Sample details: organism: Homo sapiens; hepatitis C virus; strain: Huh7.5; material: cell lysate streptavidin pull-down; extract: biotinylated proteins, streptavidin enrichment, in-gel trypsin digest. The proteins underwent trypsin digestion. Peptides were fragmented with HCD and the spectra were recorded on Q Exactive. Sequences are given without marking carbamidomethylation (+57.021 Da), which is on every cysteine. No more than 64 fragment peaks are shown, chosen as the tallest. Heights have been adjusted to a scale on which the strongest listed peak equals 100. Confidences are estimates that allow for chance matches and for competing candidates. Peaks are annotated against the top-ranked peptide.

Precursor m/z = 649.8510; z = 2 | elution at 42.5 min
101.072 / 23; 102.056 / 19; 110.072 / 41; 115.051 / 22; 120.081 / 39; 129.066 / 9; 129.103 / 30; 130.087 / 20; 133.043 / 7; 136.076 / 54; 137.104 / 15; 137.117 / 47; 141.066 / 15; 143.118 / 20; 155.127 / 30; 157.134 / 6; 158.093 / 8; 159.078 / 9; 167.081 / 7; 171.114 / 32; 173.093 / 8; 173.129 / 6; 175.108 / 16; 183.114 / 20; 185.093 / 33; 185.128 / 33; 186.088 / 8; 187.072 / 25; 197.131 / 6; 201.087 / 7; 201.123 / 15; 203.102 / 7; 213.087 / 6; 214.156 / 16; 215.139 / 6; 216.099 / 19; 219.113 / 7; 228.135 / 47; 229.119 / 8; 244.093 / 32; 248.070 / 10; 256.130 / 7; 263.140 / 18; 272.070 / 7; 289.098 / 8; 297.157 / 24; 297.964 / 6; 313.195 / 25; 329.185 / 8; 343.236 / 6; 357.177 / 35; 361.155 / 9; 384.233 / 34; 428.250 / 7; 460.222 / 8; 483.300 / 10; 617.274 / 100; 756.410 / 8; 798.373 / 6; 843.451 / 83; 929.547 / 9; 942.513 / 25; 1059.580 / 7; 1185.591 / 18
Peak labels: 155.13 = y1 +K[+8.0142], 313.20 = y3 +GT, 384.23 = y4 +A, 483.30 = y5 +V, 756.41 = y7 +CL, 843.45 = y8 +S, 942.51 = y9 +V, 1185.59 = y12 +GGE, 171.11 = b2 +LG, 228.14 = b3 +G, 357.18 = b4 +E, 137.12 = y1-H2O, 798.37 = b8-H2O, 143.12 = a2, 329.19 = a4, 244.09 = int GGE, 361.16 = int SCL, 460.22 = int VSCL, 102.06 = E immonium, 133.04 = C(cam) immonium
Rank 1: LGGEVSCLVAGTK[+8.0142], probability 99%
PTMs: a heavy SILAC label on K13 | Elemental formula: C48[13C]6H95N13[15N]2O19S | Intensity explained: 40% | Backbone bonds with an ion: 10 of 12 | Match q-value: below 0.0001 | Protein: Electron transfer flavoprotein subunit alpha, mitochondrial (ETFA, P13804) | Order not shown by the fragments: C7-L8, G11-T12